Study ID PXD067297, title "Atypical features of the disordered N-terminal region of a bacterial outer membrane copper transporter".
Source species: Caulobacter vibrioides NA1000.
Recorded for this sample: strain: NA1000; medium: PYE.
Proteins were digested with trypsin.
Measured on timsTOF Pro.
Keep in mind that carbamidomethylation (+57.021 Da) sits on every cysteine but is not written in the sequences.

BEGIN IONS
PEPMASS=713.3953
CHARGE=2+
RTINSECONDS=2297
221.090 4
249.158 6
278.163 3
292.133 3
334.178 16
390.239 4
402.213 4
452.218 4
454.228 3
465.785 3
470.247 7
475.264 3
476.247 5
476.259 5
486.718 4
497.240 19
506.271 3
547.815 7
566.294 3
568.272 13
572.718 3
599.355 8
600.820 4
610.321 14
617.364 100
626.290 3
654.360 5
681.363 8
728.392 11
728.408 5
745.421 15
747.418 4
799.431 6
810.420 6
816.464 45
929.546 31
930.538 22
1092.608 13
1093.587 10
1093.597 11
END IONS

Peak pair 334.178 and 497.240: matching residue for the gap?
That is a gap of 163.062, so it matches tyrosine (Y) (residue mass 163.063).

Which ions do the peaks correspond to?
y5: 617.364
y6 +Q: 745.421
y7 +A: 816.464
y8 +I: 929.546
y9 +Y: 1092.608
b2 +GY: 221.090
b3 +I: 334.178
b4 +Y: 497.240
b5 +I: 610.321
b6 +A: 681.363
y6-NH3: 728.392
y7-NH3: 799.431
internal IYI: 390.239
internal YIAQ: 476.247

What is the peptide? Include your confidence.
GYIYIAQPPLYK (prob. 99%)

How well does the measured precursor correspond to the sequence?
Compared with the calculated m/z (713.3925), the error amounts to +4.0 ppm.

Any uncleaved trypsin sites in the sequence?
Missed cleavages: none.

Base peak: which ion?
Identity of m/z 617.364: y5 - the last 5 residues (PPLYK), charge 1+.